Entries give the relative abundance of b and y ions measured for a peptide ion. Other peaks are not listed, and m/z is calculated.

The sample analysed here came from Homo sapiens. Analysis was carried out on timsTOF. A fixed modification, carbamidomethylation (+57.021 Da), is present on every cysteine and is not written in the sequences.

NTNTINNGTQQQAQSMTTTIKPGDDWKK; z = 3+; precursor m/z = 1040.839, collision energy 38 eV
<pre>
431.1885/0.25 "b4"
461.2871/0.23 "y3"
487.2587/0.75 "y8++"
544.2725/0.32 "b5"
594.3246/1.00 "y10++"
772.3584/0.19 "b7"
845.4152/0.29 "y7"
903.9564/0.39 "y16++"
930.4276/0.23 "b9"
967.9857/0.76 "y17++"
973.5101/0.32 "y8"
1032.0149/0.29 "y18++"
1096.0442/0.49 "y19++"
1175.0789/0.55 "y21++"
1289.1217/0.45 "y23++"
1396.1876/0.27 "y25++"
1453.2091/0.32 "y26++"
</pre>

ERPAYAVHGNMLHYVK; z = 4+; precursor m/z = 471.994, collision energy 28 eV
<pre>
273.6554/0.33 "y4++"
286.1510/0.17 "b2"
395.7177/0.22 "y6++"
409.2445/0.34 "y3"
454.2408/0.10 "b4"
462.7379/0.56 "b8++"
481.2498/0.20 "y8++"
491.2487/0.77 "b9++"
546.3035/0.29 "y4"
548.2701/0.81 "b10++"
549.7793/0.23 "y9++"
599.3135/0.16 "y10++"
613.7904/0.77 "b11++"
617.3042/0.39 "b5"
634.8320/0.24 "y11++"
659.3875/0.16 "y5"
670.3324/0.52 "b12++"
688.3413/1.00 "b6"
716.3637/0.15 "y12++"
738.8619/0.16 "b13++"
787.4097/0.23 "b7"
790.4280/0.09 "y6"
800.4087/0.08 "y14++"
904.4709/0.19 "y7"
924.4686/0.16 "b8"
961.4924/0.06 "y8"
981.4901/0.10 "b9"
1098.5513/0.06 "y9"
</pre>

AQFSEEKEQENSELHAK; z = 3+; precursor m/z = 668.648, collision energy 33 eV
<pre>
355.2088/0.38 "y3"
528.2595/0.47 "y9++"
684.3675/0.16 "y6"
721.3495/0.50 "y12++"
798.4105/0.32 "y7"
829.3868/1.00 "y14++"
893.8976/0.40 "b15++"
902.9210/0.71 "y15++"
927.4531/0.42 "y8"
949.4261/0.19 "b8"
1055.5116/0.87 "y9"
</pre>

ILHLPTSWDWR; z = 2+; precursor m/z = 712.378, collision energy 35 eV
<pre>
227.1754/0.13 "b2"
361.1983/0.19 "y2"
364.2343/0.61 "b3"
476.2252/0.07 "y3"
477.3184/0.32 "b4"
662.3045/0.07 "y4"
675.4188/0.07 "b6"
749.3365/0.09 "y5"
850.3842/0.20 "y6"
947.4370/1.00 "y7"
948.5302/0.11 "b8"
1060.5210/0.16 "y8"
1063.5571/0.11 "b9"
1197.5800/0.17 "y9"
</pre>

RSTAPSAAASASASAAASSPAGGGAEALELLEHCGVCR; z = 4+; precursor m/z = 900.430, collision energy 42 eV
<pre>
335.1496/0.50 "y2"
407.2143/0.64 "b9++"
416.2252/0.25 "b4"
450.7303/0.32 "b10++"
459.1895/0.33 "y7++"
486.2489/0.87 "b11++"
491.2395/0.68 "y4"
529.7649/0.34 "b12++"
600.3100/0.24 "b6"
608.7994/0.34 "b14++"
644.3180/0.28 "b15++"
651.2701/0.36 "y5"
671.3471/0.29 "b7"
679.8366/0.49 "b16++"
715.3552/0.44 "b17++"
742.3842/0.33 "b8"
758.8712/0.59 "b18++"
788.3290/0.43 "y6"
793.3767/0.38 "y13++"
802.3871/0.42 "b19++"
813.4213/0.12 "b9"
885.9167/0.62 "y16++"
900.4534/0.45 "b10"
914.9428/0.41 "b22++"
917.3716/0.15 "y7"
971.4905/0.38 "b11"
998.4724/0.77 "y19++"
1030.4557/0.35 "y8"
1041.9884/0.68 "y20++"
1058.5225/0.30 "b12"
1085.5044/1.00 "y21++"
1121.0229/0.18 "y22++"
1129.5596/0.27 "b13"
1143.5398/0.26 "y9"
1156.5415/0.30 "y23++"
1192.0601/0.45 "y24++"
1216.5917/0.15 "b14"
1235.5760/0.45 "y25++"
1287.6288/0.19 "b15"
1314.6107/0.52 "y27++"
1358.6659/0.40 "b16"
</pre>

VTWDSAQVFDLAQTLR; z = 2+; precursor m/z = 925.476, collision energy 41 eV
<pre>
288.2030/0.33 "y2"
387.2027/0.14 "b3"
389.2507/0.39 "y3"
502.2296/0.49 "b4"
517.3093/0.66 "y4"
588.3464/1.00 "y5"
589.2617/0.37 "b5"
660.2988/0.85 "b6"
701.4305/0.13 "y6"
788.3574/0.58 "b7"
816.4574/0.35 "y7"
887.4258/0.33 "b8"
963.5258/0.82 "y8"
1034.4941/0.16 "b9"
1062.5942/0.45 "y9"
1149.5211/0.19 "b10"
1190.6528/0.73 "y10"
1261.6899/0.32 "y11"
1262.6052/0.20 "b11"
1333.6423/0.12 "b12"
1348.7219/0.22 "y12"
1461.7009/0.18 "b13"
1463.7489/0.22 "y13"
1562.7485/0.22 "b14"
1649.8282/0.12 "y14"
1675.8326/0.26 "b15"
</pre>

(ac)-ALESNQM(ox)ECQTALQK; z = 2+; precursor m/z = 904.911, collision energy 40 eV
<pre>
275.1714/0.49 "y2"
388.2554/0.23 "y3"
459.2926/0.44 "y4"
560.3402/0.52 "y5"
961.3931/1.00 "b8"
</pre>

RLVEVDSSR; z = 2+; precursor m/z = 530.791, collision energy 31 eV
<pre>
262.1510/0.23 "y2"
270.1924/0.34 "b2"
349.1830/0.86 "y3"
369.2609/0.11 "b3"
464.2100/0.13 "y4"
498.3035/0.27 "b4"
563.2784/0.16 "y5"
597.3719/0.39 "b5"
692.3210/0.27 "y6"
712.3988/1.00 "b6"
791.3893/0.47 "y7"
799.4308/0.22 "b7"
886.4629/0.26 "b8"
904.4734/0.28 "y8"
</pre>

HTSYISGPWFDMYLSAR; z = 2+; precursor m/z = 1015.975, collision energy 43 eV
<pre>
326.1459/0.95 "b3"
446.2722/1.00 "y4"
489.2092/0.74 "b4"
602.2933/0.66 "b5"
609.3355/0.70 "y5"
689.3253/0.38 "b6"
740.3760/0.59 "y6"
746.3468/0.33 "b7"
855.4029/0.86 "y7"
1002.4713/0.70 "y8"
1029.4789/0.37 "b9"
1429.6569/0.32 "y12"
</pre>

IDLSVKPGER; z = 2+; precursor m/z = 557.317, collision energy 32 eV
<pre>
229.1183/0.31 "b2"
304.1616/0.39 "y2"
342.2024/0.40 "b3"
429.2344/0.22 "b4"
458.2358/0.29 "y4"
528.3028/0.39 "b5"
586.3307/1.00 "y5"
685.3992/0.34 "y6"
772.4312/0.83 "y7"
885.5153/0.20 "y8"
939.5146/0.17 "b9"
1000.5422/0.37 "y9"
</pre>